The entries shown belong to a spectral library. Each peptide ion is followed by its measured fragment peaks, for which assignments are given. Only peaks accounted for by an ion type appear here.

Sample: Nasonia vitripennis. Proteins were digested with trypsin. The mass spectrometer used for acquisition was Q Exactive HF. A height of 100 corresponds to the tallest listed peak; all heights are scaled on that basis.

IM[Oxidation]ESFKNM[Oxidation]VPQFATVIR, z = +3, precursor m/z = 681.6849
175.119 9 y1
197.128 6 b2-CH4SO
226.118 11 internal PQ
261.127 12 b2
390.167 4 b3
457.755 5 y8-NH3 2+
466.271 19 y8 2+
488.318 5 y4
507.223 10 b8 2+
559.356 13 y5
706.424 27 y6
710.383 4 y12 2+
834.484 11 y7
866.409 4 b7
914.503 4 y8-NH3
931.534 100 y8
1013.439 4 b8
1030.615 5 y9
1048.518 5 b9-CH4SO
1112.510 5 b9
1291.684 4 y11
Estimated probability: 0.99

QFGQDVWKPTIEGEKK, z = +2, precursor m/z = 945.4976
147.113 5 y1
248.139 7 a2
275.207 12 y2
276.133 5 b2
301.114 5 internal GQD
315.182 4 internal WK
333.155 6 b3
444.188 4 b4-NH3
461.273 10 y4
558.229 9 b5-H2O
559.214 26 b5-NH3
590.315 8 y5
657.296 4 b6-H2O
658.277 11 b6-NH3
675.311 5 b6
807.928 8 y14 2+
844.363 8 b7-NH3
863.430 4 b15-H2O 2+
881.457 5 y15 2+
883.493 6 y8-H2O
901.498 52 y8
936.490 35 p-H2O 2+
936.981 100 p-NH3 2+
971.469 5 b8-H2O
1029.595 20 y9
1215.672 23 y10
1314.748 9 y11
1429.762 9 y12
1598.749 4 b14-NH3
1614.847 5 y14
Estimated probability: 0.90

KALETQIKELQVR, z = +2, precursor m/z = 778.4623
175.118 56 y1
200.139 16 b2
295.212 15 b3-H2O
313.221 16 b3
402.245 18 y3
424.253 15 b4-H2O
442.266 27 b4
515.330 37 y4
543.313 13 b5
557.832 17 y9 2+
622.353 22 y10 2+
644.371 48 y5
671.369 22 b6
678.895 81 y11 2+
714.413 55 y12 2+
756.459 15 a7
769.462 63 p-H2O 2+
769.953 100 p-NH3 2+
772.467 90 y6
784.456 28 b7
885.550 56 y7
1013.610 45 y8
1114.655 93 y9
1243.706 49 y10
1356.779 21 y11
1427.816 20 y12
Estimated probability: 0.99